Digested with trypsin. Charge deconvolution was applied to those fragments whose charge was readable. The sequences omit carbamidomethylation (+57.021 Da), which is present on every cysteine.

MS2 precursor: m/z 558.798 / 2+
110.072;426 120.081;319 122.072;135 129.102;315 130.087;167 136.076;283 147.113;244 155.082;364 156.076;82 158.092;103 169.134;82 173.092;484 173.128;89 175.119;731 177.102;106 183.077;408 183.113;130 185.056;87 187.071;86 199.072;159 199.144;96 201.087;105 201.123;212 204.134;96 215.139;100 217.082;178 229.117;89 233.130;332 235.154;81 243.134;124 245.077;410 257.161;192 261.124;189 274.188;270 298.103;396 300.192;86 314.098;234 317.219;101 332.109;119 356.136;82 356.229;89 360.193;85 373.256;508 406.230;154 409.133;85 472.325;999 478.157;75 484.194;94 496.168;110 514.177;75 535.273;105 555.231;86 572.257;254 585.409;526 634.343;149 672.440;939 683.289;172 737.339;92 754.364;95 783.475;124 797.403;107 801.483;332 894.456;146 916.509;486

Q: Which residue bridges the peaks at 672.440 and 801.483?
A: They sit 129.043 apart, and that matches glutamate (E) (residue mass 129.043).

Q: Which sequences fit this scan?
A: EADESIVVVR - 0.99

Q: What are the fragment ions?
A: 158.092 y1-NH3 | 173.092 a2 | 173.128 int. SI-CO | 175.119 y1 | 183.077 b2-H2O | 183.113 int. SI-H2O | 187.071 int. AD | 199.072 int. ES-H2O | 199.144 int. VV | 201.087 b2 | 201.123 int. SI | 217.082 int. ES | 245.077 int. DE | 257.161 y2-NH3 | 274.188 y2 | 298.103 b3-H2O | 300.192 int. SIV | 314.098 int. DES-H2O | 332.109 int. DES | 356.229 y3-NH3 | 373.256 y3 | 472.325 y4 | 514.177 b5-H2O | 585.409 y5 | 672.440 y6 | 783.475 y7-H2O | 801.483 y7 | 916.509 y8